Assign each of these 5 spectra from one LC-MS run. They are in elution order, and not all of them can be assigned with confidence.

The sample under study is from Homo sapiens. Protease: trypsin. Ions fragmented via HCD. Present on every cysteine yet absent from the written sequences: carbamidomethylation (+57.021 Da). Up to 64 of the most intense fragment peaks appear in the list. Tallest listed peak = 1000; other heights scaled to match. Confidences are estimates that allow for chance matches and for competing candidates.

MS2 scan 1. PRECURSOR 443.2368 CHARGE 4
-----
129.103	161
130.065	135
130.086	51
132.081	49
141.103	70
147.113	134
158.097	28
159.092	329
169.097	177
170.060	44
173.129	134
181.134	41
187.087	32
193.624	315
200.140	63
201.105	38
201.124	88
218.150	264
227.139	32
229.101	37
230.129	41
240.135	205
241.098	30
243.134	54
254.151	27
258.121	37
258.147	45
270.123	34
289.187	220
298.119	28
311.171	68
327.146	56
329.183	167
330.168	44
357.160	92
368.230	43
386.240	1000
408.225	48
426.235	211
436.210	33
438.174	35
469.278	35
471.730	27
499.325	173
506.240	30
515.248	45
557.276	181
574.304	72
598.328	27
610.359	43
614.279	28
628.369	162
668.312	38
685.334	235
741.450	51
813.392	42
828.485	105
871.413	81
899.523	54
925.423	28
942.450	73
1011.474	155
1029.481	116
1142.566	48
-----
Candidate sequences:
1) KAEPMQWASLELPAAK - near certain, 99%
Protein match: Cysteine and histidine-rich domain-containing protein 1 (CHORDC1, Q9UHD1) | Measured neutral mass: 1768.918 Da
Fragment ions:
129.10,y1-H2O
130.09,y1-NH3
141.10,int(PA-CO)
147.11,y1
159.09,imm(W)
169.10,int(PA)
193.62,y4++
200.14,b2
201.11,int(PM-CO)
201.12,y2-NH3
218.15,y2
229.10,int(PM)
240.14,int(PAA)
243.13,int(LE)
289.19,y3
311.17,b3-H2O
329.18,b3
330.17,int(SLE)
357.16,int(PMQ)
368.23,y4-H2O
386.24,y4
408.23,b4-H2O
426.24,b4
436.21,b7++
471.73,b8++
499.33,y5
506.24,b9-H2O++
515.25,b9++
557.28,b5
598.33,y11-H2O++
610.36,y6-H2O
614.28,int(PMQWA)
628.37,y6
668.31,b6-NH3
685.33,b6
741.45,y7
828.49,y8
871.41,b7
899.52,y9
925.42,b8-NH3
942.45,b8
1011.47,b9-H2O
1029.48,b9
1142.57,b10

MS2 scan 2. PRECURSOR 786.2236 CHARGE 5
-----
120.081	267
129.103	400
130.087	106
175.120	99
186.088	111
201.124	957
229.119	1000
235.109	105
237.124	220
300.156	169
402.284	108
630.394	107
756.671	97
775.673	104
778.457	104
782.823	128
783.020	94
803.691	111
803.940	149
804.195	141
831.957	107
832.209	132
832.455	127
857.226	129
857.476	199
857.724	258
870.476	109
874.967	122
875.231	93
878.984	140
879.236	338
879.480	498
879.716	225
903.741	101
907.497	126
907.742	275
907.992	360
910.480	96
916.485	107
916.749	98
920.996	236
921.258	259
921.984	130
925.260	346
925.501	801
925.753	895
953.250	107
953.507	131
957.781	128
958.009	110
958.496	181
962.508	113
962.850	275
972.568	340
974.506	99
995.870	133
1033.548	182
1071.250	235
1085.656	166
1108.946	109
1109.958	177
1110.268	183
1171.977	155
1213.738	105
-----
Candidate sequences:
1) VEANSTLLNVHIVFEGEKEFDQNVKLWGVIDVKR with an M+1 precursor - likely, 75%
2) VEANSTLLNVHIVFEGEKEFDQN(+0.98)VKLWGVIDVKR - long shot, 5%
Protein match: Cysteine and histidine-rich domain-containing protein 1 (CHORDC1, Q9UHD1) | Measured neutral mass: 3926.082 Da (M+1 peak)
Fragment ions for the leading candidate:
120.08,imm(F)
175.12,y1
201.12,a2
229.12,b2
300.16,b3
402.28,y3
630.39,y5
972.57,y8
1033.55,y26+++
1071.25,y27+++
1085.66,y9
1108.95,y28+++
1213.74,y10

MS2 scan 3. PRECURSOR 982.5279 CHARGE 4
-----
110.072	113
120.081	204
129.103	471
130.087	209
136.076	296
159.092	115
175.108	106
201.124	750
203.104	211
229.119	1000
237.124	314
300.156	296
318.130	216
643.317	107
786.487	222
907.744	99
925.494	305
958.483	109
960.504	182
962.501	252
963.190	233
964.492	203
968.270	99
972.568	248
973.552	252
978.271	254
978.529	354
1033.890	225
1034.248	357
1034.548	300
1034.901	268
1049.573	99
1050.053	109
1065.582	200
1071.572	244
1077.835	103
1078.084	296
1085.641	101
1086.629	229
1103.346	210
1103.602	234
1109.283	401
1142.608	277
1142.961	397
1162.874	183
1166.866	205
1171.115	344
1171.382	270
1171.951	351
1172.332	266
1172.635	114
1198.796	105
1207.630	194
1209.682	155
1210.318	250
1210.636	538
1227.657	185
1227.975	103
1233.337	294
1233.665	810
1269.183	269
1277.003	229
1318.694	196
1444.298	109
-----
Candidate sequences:
1) VEANSTLLNVHIVFEGEKEFDQNVKLWGVIDVKR with an M+1 precursor - toss-up, 50%
2) VEANSTLLNVHIVFEGEKEFDQN(+0.98)VKLWGVIDVKR - long shot, 5%
Measured neutral mass: 3926.082 Da (M+1 peak)
Fragment ions for the leading candidate:
110.07,imm(H)
120.08,imm(F)
159.09,imm(W)
201.12,a2
229.12,b2
300.16,b3
786.49,y7
962.50,y24+++
972.57,y8
1085.64,y9
1142.61,y29+++
1233.34,y32+++
1233.67,y32+++ isotope

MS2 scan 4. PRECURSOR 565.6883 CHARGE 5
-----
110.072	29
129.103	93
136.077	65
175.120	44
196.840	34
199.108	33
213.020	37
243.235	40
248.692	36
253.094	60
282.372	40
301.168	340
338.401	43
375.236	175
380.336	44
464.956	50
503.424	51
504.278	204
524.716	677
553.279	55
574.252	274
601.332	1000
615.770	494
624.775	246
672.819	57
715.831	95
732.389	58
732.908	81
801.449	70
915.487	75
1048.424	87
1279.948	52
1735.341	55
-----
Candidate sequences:
1) HDWHQTGGEVTISVYAKNSLPELSR - very likely, 90%
Protein match: Cysteine and histidine-rich domain-containing protein 1 (CHORDC1, Q9UHD1) | Measured neutral mass: 2823.405 Da
Fragment ions:
110.07,imm(H)
136.08,imm(Y)
175.12,y1
253.09,b2
301.17,y5++
375.24,y3
504.28,y4
524.72,b9++
574.25,b10++
601.33,y5
615.77,b11-H2O++
624.78,b11++
715.83,b13-H2O++
801.45,y7
915.49,y8
1048.42,b9

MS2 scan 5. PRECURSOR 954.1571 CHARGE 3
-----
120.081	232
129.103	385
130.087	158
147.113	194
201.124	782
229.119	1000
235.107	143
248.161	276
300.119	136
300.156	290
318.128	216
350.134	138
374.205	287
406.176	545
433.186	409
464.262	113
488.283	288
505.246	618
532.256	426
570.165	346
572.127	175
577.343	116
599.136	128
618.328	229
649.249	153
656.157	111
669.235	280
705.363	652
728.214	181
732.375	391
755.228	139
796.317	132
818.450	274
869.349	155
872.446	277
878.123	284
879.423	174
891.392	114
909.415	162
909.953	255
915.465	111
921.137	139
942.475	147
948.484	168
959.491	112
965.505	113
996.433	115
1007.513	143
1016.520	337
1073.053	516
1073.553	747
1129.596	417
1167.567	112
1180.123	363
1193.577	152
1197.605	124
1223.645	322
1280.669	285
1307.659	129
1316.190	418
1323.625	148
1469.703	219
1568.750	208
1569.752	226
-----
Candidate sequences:
1) VEANSTLLNVHIVFEGEKEFDQNVK with an M+1 precursor - very likely, 90%
Protein match: Cysteine and histidine-rich domain-containing protein 1 (CHORDC1, Q9UHD1) | Measured neutral mass: 2859.449 Da (M+1 peak)
Fragment ions:
120.08,imm(F)
129.10,y1-H2O
130.09,y1-NH3
147.11,y1
201.12,a2
229.12,b2
300.16,b3
464.26,int(LNVH)
488.28,y4
732.38,y6-H2O
879.42,y7
909.95,y15++
942.48,b9
959.49,y16++
1007.51,y8
1016.52,y17++
1073.05,y18++
1073.55,y18++ isotope
1129.60,y19++
1180.12,y20++
1193.58,y10
1223.65,y21++
1280.67,y22++
1307.66,b23++
1316.19,y23++
1469.70,y12
1568.75,y13
1569.75,y13 isotope